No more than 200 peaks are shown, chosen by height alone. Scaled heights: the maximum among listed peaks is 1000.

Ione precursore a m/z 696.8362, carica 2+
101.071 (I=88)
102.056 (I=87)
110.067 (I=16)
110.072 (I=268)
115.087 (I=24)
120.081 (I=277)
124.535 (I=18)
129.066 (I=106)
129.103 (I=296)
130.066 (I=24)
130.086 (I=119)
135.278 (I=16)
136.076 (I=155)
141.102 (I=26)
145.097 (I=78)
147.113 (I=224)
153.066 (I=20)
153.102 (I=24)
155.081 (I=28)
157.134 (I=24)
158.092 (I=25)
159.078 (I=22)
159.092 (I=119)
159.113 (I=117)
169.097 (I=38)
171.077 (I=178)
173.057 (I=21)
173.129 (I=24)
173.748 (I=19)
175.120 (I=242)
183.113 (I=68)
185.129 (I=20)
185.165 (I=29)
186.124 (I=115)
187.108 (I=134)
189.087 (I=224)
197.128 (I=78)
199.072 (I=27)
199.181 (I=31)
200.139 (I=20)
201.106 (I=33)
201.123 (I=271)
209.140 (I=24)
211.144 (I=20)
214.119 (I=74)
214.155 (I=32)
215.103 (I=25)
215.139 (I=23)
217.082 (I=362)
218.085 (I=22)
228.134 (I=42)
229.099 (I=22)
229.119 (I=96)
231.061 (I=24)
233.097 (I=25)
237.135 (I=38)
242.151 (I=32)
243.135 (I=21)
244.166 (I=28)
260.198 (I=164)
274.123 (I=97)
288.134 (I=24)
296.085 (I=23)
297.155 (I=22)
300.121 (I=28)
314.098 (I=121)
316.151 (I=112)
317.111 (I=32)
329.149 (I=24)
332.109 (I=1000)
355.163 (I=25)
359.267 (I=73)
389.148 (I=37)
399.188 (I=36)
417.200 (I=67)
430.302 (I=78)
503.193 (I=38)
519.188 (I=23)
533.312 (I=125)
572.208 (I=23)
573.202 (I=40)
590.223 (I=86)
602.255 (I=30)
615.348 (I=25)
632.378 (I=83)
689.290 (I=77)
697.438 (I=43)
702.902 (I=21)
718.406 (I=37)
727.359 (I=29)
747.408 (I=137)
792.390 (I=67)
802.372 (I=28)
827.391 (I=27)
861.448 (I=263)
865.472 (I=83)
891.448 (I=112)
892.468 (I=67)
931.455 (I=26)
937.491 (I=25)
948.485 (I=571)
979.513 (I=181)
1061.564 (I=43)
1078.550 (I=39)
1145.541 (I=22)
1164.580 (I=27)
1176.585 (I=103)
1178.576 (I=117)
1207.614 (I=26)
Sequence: TDDLSNDVCAVLK
Assignment confidence: very strong, 99%
Mods: none | Chemical formula: C57H97N15O23S | Precursor error: -1.7 ppm | Bond coverage: 11 of 12 | Protein's organism: Homo sapiens | Order not shown by the fragments: T1-D2
Identified fragments: 332.109 b3, 948.485 y9, 217.082 b2, 129.103 y1-H2O, 201.123 internal LS, 861.448 y8, 189.087 a2, 147.113 y1, 260.198 y2, 747.408 y7, 187.108 internal DV-CO, 533.312 y5, 314.098 b3-H2O, 130.086 y1-NH3, 316.151 internal DLS, 1176.585 y11, 274.123 internal VCA, 229.119 internal DL, 632.378 y6, 430.302 y4, 359.267 y3, 183.113 internal LS-H2O, 1061.564 y10, 389.148 internal DVCA, 317.111 internal SND, 199.072 b2-H2O, 931.455 y9-NH3, 615.348 y6-NH3, 215.103 internal DV, 173.129 internal LS-CO, 329.149 internal NDV, 231.061 internal DD, 218.085 b2 isotope

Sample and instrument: Species: Homo sapiens. Sample conditions: strain: MCF7; material: whole cell lysate; extract: affinity pull-down on immobilised UNC0965 (biotinylated UNC0638). Digestion: trypsin. The instrument used was Q Exactive. Note that fragments of known charge are reported as if singly charged.